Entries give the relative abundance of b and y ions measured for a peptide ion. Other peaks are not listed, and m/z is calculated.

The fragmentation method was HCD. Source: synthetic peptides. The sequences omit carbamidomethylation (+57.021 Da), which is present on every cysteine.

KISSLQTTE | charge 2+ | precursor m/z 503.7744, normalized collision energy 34
148.060	100	y1
242.186	10	b2
249.108	75	y2
265.171	1	b5^2+
329.218	7	b3
350.156	9	y3
379.724	3	b7^2+
478.214	2	y4
529.334	19	b5
657.393	15	b6
758.441	9	b7
765.362	1	y7
859.488	4	b8
878.447	1	y8

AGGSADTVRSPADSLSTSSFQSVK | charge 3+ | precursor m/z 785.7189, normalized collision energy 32
129.066	18	b2
147.113	21	y1
186.087	13	b3
273.119	15	b4
333.213	26	y3
459.183	11	b6
461.272	10	y4
593.278	10	b13^2+
636.794	17	b14^2+
695.372	23	y6
727.362	20	y14^2+
736.852	10	b16^2+
782.404	45	y7
815.401	15	b9
883.452	37	y8
902.433	12	b10
948.987	13	y18^2+
970.484	100	y9
1006.500	17	y19^2+
1070.522	12	b12
1085.535	18	y21^2+
1185.549	22	b13
1272.582	14	b14

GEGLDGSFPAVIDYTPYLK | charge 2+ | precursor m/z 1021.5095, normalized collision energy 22
147.113	3	y1
187.071	2	b2
244.093	6	b3
260.197	3	y2
357.177	7	b4
423.260	1	y3
472.204	18	b5
520.313	31	y4
529.225	3	b6
616.257	13	b7
621.361	12	y5
640.350	4	y11^2+
713.884	3	y12^2+
763.326	43	b8
784.424	8	y6
785.911	1	y14^2+
843.425	3	y15^2+
860.378	2	b9
899.451	21	y7
899.967	2	y16^2+
928.477	9	y17^2+
931.416	4	b10
1012.535	55	y8
1030.484	13	b11
1111.603	8	y9
1143.568	9	b12
1182.641	4	y10
1258.595	4	b13
1279.693	100	y11
1421.658	3	b14
1426.762	21	y12
1513.794	5	y13
1522.706	7	b15
1570.815	13	y14
1685.842	9	y15
1782.822	1	b17
1895.906	1	b18

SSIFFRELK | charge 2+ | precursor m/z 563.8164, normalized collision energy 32
147.113	16	y1
175.071	15	b2
260.197	17	y2
288.155	9	b3
346.708	1	y5^2+
369.700	1	b6^2+
389.239	1	y3
420.242	13	y6^2+
434.222	1	b7^2+
435.224	2	b4
476.784	26	y7^2+
520.300	13	y8^2+
545.341	8	y4
582.292	1	b5
692.409	39	y5
738.393	4	b6
839.477	100	y6
867.436	23	b7
952.561	27	y7
980.520	12	b8
1039.594	3	y8

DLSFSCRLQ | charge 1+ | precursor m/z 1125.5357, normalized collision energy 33
147.076	3	y1
229.118	7	b2
260.160	6	y2
316.150	13	b3
416.262	7	y3
463.219	4	b4
550.251	7	b5
576.292	7	y4
663.324	6	y5
710.281	2	b6
810.393	5	y6
866.383	48	b7
897.425	6	y7
979.467	16	b8
1010.509	100	y8

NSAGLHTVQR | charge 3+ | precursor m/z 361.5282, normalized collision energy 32
175.119	51	y1
202.082	4	b2
303.178	28	y2
320.680	65	y5^2+
377.222	5	y6^2+
402.246	34	y3
405.733	33	y7^2+
441.251	7	y8^2+
484.767	7	y9^2+
503.294	100	y4
640.353	42	y5
810.458	7	y7

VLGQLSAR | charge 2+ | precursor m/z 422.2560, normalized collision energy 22
175.119	1	y1
213.160	27	b2
246.156	1	y2
270.181	2	b3
287.669	1	y5^2+
316.180	1	y6^2+
333.188	7	y3
372.722	10	y7^2+
398.240	3	b4
446.272	12	y4
511.324	1	b5
574.331	5	y5
631.352	100	y6
744.436	14	y7

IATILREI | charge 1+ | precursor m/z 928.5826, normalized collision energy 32
185.128	6	b2
286.176	37	b3
399.260	24	b4
417.246	7	y3
530.330	7	y4
643.414	6	y5
668.445	21	b6
797.488	15	b7
815.499	100	y7

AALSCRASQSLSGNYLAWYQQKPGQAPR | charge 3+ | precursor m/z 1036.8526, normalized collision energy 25
175.119	3	y1
272.172	11	y2
343.209	10	y3
377.222	3	y7^2+
471.267	3	y4
505.281	5	y9^2+
516.748	3	b10^2+
528.289	3	y5
586.812	13	y10^2+
625.342	100	y6
659.329	5	b6
679.852	24	y11^2+
702.338	11	b14^2+
715.370	9	y12^2+
730.366	3	b7
753.437	24	y7
771.912	5	y13^2+
783.870	37	b15^2+
817.398	4	b8
840.412	9	b16^2+
853.444	5	y14^2+
875.931	10	b17^2+
881.495	23	y8
945.457	10	b9
968.970	12	b18^2+
982.492	7	y17^2+
1009.554	26	y9
1032.489	11	b10
1050.502	4	b19^2+
1082.550	3	y19^2+
1145.573	16	b11
1146.580	10	y20^2+
1172.617	27	y10
1178.561	4	b21^2+
1190.096	3	y21^2+
1232.605	9	b12
1242.608	5	b22^2+
1289.627	3	b13
1358.696	20	y11
1383.674	3	b25^2+
1383.680	3	y24^2+
1403.670	9	b14
1429.734	17	y12
1566.733	5	b15
1679.817	9	b16
1750.854	15	b17
1936.933	4	b18

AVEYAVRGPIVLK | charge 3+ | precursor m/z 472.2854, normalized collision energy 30
147.113	24	y1
171.113	26	b2
260.197	22	y2
300.155	2	b3
359.265	5	y3
391.766	1	y7^2+
441.300	3	y8^2+
476.819	11	y9^2+
558.350	32	y10^2+
622.872	100	y11^2+
626.424	2	y6
672.406	13	y12^2+
782.525	2	y7
881.593	2	y8
952.630	4	y9
1056.584	1	b10
1115.693	2	y10

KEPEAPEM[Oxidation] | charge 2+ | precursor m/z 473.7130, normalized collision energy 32
166.053	100	y1
258.145	13	b2
295.096	7	y2
355.198	10	b3
392.149	68	y3
463.186	22	y4
484.240	22	b4
555.277	56	b5
689.281	12	y6
781.373	24	b7